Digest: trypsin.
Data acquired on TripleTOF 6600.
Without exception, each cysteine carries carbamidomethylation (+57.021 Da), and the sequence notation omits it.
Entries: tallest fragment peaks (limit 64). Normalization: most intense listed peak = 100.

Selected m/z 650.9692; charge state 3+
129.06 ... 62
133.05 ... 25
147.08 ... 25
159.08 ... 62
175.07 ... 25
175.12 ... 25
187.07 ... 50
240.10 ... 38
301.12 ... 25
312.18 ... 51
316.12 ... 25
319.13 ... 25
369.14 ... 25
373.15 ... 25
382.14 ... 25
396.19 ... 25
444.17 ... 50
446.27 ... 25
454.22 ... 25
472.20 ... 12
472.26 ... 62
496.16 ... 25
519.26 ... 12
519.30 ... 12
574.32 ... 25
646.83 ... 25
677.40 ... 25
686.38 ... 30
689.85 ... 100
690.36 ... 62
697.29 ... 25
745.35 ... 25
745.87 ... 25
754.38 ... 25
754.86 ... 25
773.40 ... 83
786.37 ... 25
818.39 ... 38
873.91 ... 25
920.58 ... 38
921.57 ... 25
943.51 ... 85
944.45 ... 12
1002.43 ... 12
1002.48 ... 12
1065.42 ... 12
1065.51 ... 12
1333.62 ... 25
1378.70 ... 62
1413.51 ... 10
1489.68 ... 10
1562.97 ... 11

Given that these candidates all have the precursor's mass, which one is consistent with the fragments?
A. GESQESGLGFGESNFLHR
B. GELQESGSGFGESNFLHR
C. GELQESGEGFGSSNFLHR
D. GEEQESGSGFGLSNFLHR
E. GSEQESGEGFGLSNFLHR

Answer: D
Compare the matched b and y ions: 5 for A, 5 for B, 5 for C, 13 for D and 7 for E.

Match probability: 0.99
Assigned peaks: y13^2 = 689.85; y8 = 943.51; y6 = 773.40; a2 = 159.08; y8^2 = 472.26; y13 = 1378.70; y2 = 312.18; b2 = 187.07; b4 = 444.17; y15^2 = 818.39; y5 = 686.38; y1 = 175.12; y14-17^2 = 745.87; y14^2 = 754.38; y16-18^2 = 873.91; b11 = 1065.42